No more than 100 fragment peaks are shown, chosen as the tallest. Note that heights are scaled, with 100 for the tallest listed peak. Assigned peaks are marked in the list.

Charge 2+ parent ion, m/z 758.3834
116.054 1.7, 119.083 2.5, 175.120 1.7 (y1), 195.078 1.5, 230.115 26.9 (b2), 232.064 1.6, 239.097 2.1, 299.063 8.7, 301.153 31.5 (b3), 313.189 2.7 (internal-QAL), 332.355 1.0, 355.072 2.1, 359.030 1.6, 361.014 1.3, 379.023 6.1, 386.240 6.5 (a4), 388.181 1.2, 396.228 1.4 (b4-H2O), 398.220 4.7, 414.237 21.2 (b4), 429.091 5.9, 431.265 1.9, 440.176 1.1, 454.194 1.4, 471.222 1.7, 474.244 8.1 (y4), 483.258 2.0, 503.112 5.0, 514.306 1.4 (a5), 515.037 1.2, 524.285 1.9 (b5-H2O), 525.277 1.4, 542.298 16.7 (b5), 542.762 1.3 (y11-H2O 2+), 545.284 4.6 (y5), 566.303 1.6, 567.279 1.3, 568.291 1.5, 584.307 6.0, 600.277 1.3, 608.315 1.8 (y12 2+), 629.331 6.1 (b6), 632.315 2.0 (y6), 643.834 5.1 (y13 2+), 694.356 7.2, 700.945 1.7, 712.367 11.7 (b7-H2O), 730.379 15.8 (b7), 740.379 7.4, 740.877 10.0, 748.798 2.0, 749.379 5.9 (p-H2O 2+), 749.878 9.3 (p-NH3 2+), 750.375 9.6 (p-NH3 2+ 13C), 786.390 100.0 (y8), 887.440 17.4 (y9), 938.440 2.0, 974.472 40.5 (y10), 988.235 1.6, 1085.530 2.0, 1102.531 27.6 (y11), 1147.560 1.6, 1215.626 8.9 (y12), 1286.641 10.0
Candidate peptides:
* TQALQSTPGSAGNQR (near certain, 99%)
Molecular formula: C60H102N22O24; Precursor error: +5.6 ppm; Source protein: SHC-transforming protein 4 (SHC4, Q6S5L8); Neutral mass: 1514.752 Da; Residues the ladder does not order: T1-Q2, P8-G9, G12-Q14

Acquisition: The sample was prepared from Homo sapiens. Peptides were fragmented with HCD.